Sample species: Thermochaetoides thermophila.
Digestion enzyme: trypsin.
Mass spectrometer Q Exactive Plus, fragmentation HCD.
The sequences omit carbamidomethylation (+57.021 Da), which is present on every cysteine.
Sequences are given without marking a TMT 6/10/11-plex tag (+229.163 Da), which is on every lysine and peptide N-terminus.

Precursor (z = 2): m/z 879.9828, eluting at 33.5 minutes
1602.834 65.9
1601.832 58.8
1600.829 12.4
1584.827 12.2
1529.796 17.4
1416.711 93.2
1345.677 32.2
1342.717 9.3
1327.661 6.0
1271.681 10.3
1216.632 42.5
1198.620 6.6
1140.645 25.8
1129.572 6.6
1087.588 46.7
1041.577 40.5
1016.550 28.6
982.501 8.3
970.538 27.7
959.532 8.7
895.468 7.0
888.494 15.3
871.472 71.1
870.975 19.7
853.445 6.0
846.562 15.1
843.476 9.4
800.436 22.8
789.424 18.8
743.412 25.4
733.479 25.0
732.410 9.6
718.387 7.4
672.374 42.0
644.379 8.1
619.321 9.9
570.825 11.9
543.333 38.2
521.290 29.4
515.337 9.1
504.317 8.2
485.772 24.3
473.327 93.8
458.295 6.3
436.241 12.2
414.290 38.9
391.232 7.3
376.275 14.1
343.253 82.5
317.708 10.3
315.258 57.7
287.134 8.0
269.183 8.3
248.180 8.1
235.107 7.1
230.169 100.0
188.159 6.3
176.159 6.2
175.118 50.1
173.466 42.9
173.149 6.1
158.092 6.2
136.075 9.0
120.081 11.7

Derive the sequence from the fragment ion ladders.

At charge 2+, a precursor m/z of 879.9828 gives a neutral mass of 1757.951 Da.

y ladder (C-terminus first), start = water + proton (19.018):
y1 175.118: +156.100 = R
y? 619.321: +444.203 = an unassigned stretch
y? 718.387: +99.066 = V
y? 789.424: +71.037 = A
y? 888.494: +99.070 = V
y? 959.532: +71.038 = A
y? 1016.550: +57.018 = G
y? 1087.588: +71.038 = A
y? 1216.632: +129.044 = E
y? 1345.677: +129.045 = E
y? 1416.711: +71.034 = A
What is left from the last y ion to MH+: 342.25 = L/I with the terminal +229.16

b ladder, read from the N-terminal end, beginning with a proton (1.007):
b1 343.253: +342.246 = L/I with the terminal +229.16
b2 414.290: +71.037 = A
b3 543.333: +129.043 = E
b4 672.374: +129.041 = E
b5 743.412: +71.038 = A
b6 800.436: +57.024 = G
b7 871.472: +71.036 = A
b8 970.538: +99.066 = V
b9 1041.577: +71.039 = A
b10 1140.645: +99.068 = V
b11 1271.681: +131.036 = M
b12 1342.717: +71.036 = A
Step from the final b ion to the whole peptide (MH+ - H2O): 398.23 = an unassigned stretch

The complement of y 175.118 lies 242.13 from b 1342.717: tentatively E + L/I, order unknown

From these steps alone: LAEEAGAVAVMA<gap 242.13>R. L = Leu or Ile.

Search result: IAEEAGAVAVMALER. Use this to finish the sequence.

The gap of 242.13 is LE, calculated 242.127.
Calculated mass 1757.955 Da; observed 1757.951 Da.

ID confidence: near certain, 99%
Labelled peaks:
- y(1)-NH3, 158.092
- y(1), 175.118
- whole tag, 230.169
- y(2)-NH3, 287.134
- a(1), 315.258
- b(1), 343.253
- b(2), 414.290
- y(8)-NH3++, 436.241
- a(3), 515.337
- b(3), 543.333
- y(5), 619.321
- a(4), 644.379
- b(4), 672.374
- y(6), 718.387
- b(5), 743.412
- y(7), 789.424
- b(6), 800.436
- a(7), 843.476
- p-H2O++, 870.975
- b(7), 871.472
- y(8), 888.494
- y(9), 959.532
- b(8), 970.538
- y(10), 1016.550
- b(9), 1041.577
- y(11), 1087.588
- b(10), 1140.645
- y(12)-H2O, 1198.620
- y(12), 1216.632
- b(11), 1271.681
- y(13)-H2O, 1327.661
- b(12), 1342.717
- y(13), 1345.677
- y(14), 1416.711